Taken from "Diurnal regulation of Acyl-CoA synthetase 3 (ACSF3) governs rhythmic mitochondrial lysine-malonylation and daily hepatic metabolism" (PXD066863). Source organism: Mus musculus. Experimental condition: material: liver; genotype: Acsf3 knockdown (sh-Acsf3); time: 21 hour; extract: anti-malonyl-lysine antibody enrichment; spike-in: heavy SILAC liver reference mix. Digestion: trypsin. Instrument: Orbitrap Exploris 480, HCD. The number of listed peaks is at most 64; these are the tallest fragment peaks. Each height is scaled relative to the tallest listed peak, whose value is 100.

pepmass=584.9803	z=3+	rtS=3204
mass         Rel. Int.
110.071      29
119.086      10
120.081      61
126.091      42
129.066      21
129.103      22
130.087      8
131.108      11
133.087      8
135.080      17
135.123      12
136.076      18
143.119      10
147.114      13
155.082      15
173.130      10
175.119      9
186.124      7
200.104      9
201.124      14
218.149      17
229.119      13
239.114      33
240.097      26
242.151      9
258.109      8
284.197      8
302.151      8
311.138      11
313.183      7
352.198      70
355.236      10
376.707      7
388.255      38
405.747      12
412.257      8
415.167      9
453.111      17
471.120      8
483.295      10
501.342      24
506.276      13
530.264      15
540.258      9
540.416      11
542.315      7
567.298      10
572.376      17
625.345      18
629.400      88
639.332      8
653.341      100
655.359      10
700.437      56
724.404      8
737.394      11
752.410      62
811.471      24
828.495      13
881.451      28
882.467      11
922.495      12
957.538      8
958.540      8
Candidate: THLPGFVEQAGALK[Malonyl]AK
Est. probability: 99%
Modifications: malonylation on K14 | Molecular formula: C79H125N21O24 | Theoretical neutral mass: 1751.9206 Da | Mass error: -0.9 ppm | Protein match: Peroxiredoxin-5, mitochondrial (Prdx5, P99029)
Fragment ions:
- immonium H, 110.071
- immonium F, 120.081
- y1-H2O, 129.103
- y1-NH3, 130.087
- y1, 147.114
- int. AGA, 200.104
- y2-NH3, 201.124
- y2, 218.149
- b2, 239.114
- int. GAL, 242.151
- int. PGF, 302.151
- b3, 352.198
- b7++, 376.707
- b5, 506.276
- int. PGFVE, 530.264
- a6, 625.345
- b6, 653.341
- b7, 752.410
- b8, 881.451